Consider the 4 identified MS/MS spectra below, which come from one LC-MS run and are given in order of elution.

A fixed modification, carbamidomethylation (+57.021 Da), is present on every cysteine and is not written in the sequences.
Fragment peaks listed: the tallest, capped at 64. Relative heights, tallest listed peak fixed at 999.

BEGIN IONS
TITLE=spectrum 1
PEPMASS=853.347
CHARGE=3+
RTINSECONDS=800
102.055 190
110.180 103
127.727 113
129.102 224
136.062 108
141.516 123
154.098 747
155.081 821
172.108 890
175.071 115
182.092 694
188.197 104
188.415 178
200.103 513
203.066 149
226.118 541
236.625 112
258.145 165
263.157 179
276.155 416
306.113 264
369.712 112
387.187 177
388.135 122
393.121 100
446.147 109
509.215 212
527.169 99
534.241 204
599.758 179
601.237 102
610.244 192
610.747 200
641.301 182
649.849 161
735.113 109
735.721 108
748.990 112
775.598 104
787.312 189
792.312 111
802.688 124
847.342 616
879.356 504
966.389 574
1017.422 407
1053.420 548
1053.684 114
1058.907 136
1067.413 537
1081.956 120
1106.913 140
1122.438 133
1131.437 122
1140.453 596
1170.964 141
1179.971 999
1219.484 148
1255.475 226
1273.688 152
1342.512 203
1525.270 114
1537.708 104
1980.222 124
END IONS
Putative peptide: QAPQGSRDSSSDSDSSSSEEEEEK
Confidence: very high
Theoretical neutral mass: 2557.0172 Da; Observed mass: 2557.019 Da; Stretches of unproven order: Q1-A2, G5-D12, S18-E20, E23-K24
What each peak is: 276.155 y2; 534.241 y4; 879.356 y7; 966.389 y8; 1053.420 y9; 1140.453 y10; 1255.475 y11; 1342.512 y12; 1067.413 y20^2; 1131.437 y21^2; 1179.971 y22^2; 200.103 b2; 129.102 y1-H2O; 258.145 y2-H2O; 387.187 y3-H2O; 1122.438 y10-H2O; 1058.907 y20-NH3^2; 1170.964 y22-H2O^2; 182.092 b2-H2O; 599.758 b12-H2O^2; 172.108 a2; 847.342 prec-H2O^3; 175.071 internal SS; 203.066 internal DS; 226.118 internal PQ; 388.135 internal EEE; 641.301 internal PQGSRD; 102.055 immonium E

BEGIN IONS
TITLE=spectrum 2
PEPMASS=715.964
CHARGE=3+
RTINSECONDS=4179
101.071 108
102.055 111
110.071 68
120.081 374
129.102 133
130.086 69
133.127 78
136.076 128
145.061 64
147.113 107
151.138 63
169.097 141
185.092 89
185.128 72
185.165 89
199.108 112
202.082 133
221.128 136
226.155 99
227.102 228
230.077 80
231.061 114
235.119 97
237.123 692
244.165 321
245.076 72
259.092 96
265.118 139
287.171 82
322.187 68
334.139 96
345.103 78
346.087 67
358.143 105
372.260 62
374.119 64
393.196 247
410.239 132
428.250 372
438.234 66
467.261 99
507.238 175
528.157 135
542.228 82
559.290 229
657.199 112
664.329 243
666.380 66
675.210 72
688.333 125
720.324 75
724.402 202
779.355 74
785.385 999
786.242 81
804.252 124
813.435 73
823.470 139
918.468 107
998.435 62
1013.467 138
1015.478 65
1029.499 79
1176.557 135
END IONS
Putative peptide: EADDDEEVDDNIPEMPSPK as its M+1 isotope
Confidence: high
Theoretical neutral mass: 2143.8739 Da; Observed mass: 2144.870 Da (M+1 peak); Stretches of unproven order: E1-E6, V8-I12, P16-S17
What each peak is: 147.113 y1; 244.165 y2; 428.250 y4; 559.290 y5; 688.333 y6; 785.385 y7; 393.196 y7^2; 675.210 b6; 804.252 b7; 129.102 y1-H2O; 130.086 y1-NH3; 226.155 y2-H2O; 410.239 y4-H2O; 528.157 b5-H2O; 657.199 b6-H2O; 786.242 b7-H2O; 102.055 a1; 345.103 internal DDN; 346.087 internal DDD; 358.143 internal PEM; 374.119 internal DEE; 542.228 internal PEMPS

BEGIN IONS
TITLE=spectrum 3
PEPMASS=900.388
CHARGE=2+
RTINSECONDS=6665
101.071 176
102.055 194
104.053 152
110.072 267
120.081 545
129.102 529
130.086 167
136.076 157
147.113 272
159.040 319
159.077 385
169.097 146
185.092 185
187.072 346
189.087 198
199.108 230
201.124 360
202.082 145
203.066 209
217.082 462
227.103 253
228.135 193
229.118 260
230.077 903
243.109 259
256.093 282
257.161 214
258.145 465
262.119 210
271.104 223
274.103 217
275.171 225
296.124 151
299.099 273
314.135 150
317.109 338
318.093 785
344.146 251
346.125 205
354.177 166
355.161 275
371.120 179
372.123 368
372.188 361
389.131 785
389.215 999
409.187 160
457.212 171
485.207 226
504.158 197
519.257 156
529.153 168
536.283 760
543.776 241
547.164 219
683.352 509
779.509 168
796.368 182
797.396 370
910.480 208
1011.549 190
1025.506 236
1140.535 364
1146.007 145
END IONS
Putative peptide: [Carbamyl]-DASDDLDDLNFFNQK
Confidence: very high
Theoretical neutral mass: 1798.7646 Da; Observed mass: 1798.761 Da; Stretches of unproven order: none
What each peak is: 147.113 y1; 275.171 y2; 389.215 y3; 536.283 y4; 683.352 y5; 797.396 y6; 910.480 y7; 1025.506 y8; 1140.535 y9; 159.040 b1; 230.077 b2; 317.109 b3; 547.164 b5; 129.102 y1-H2O; 130.086 y1-NH3; 257.161 y2-H2O; 258.145 y2-NH3; 372.188 y3-NH3; 519.257 y4-NH3; 299.099 b3-H2O; 529.153 b5-H2O; 202.082 a2; 159.077 internal AS; 201.124 internal DL-CO; 203.066 internal SD; 228.135 internal LN; 229.118 internal DL; 243.109 internal NQ; 256.093 internal ASD-H2O; 262.119 internal NF; 274.103 internal ASD; 318.093 internal SDD; 344.146 internal DDL; 389.131 internal ASDD; 409.187 internal NFF; 101.071 immonium Q; 120.081 immonium F

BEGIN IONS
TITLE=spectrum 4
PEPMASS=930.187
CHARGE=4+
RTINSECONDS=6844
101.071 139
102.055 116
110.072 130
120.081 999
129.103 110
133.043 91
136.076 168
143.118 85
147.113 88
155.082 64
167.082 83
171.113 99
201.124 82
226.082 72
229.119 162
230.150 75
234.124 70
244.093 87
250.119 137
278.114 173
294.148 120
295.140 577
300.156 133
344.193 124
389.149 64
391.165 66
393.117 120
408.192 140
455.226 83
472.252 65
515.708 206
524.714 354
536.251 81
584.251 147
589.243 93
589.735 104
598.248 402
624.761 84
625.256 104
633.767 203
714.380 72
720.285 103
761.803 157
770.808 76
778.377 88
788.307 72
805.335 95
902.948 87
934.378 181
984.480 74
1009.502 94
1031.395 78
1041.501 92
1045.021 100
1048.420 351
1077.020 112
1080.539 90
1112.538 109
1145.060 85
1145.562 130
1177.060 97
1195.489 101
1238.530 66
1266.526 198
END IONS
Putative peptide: QMREMEENFAVEAANYQDTIGRLQDEIQNM[Oxidation]K
Confidence: high
Theoretical neutral mass: 3716.6869 Da; Observed mass: 3716.719 Da; Stretches of unproven order: Q1-E6, Q17-D25, E26-I27
What each peak is: 147.113 y1; 294.148 y2; 408.192 y3; 536.251 y4; 778.377 y6; 902.948 y15^2; 984.480 y16^2; 1041.501 y17^2; 1077.020 y18^2; 1112.538 y19^2; 1177.060 y20^2; 805.335 b6; 934.378 b7; 1048.420 b8; 524.714 b8^2; 1195.489 b9; 598.248 b9^2; 1266.526 b10; 633.767 b10^2; 129.103 y1-H2O; 230.150 y2-CH4SO; 344.193 y3-CH4SO; 391.165 y3-NH3; 472.252 y4-CH4SO; 714.380 y6-CH4SO; 1009.502 y17-CH4SO^2; 1045.021 y18-CH4SO^2; 1080.539 y19-CH4SO^2; 1145.060 y20-CH4SO^2; 788.307 b6-NH3; 1031.395 b8-NH3; 515.708 b8-H2O^2; 589.243 b9-H2O^2; 589.735 b9-NH3^2; 624.761 b10-H2O^2; 625.256 b10-NH3^2; 101.071 a1; 1238.530 a10; 143.118 internal AV-CO; 171.113 internal AV; 201.124 internal VE-CO; 226.082 internal EN-H2O; 229.119 internal VE; 244.093 internal EN; 250.119 internal NY-CO; 278.114 internal NY; 300.156 internal AVE; 102.055 immonium E; 120.081 immonium F; 136.076 immonium Y; 1145.562 y20-CH4SO^2 M+1

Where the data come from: Source organism: Homo sapiens. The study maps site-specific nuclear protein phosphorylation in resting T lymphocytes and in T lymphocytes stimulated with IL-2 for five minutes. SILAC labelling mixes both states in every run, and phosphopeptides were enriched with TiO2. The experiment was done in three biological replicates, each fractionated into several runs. Experimental condition: material: T lymphocyte nuclei; extract: TiO2 phosphopeptide enrichment; silac mix: resting vs IL-2 stimulated 5 min. Digestion was done with trypsin. Dissociation method: HCD.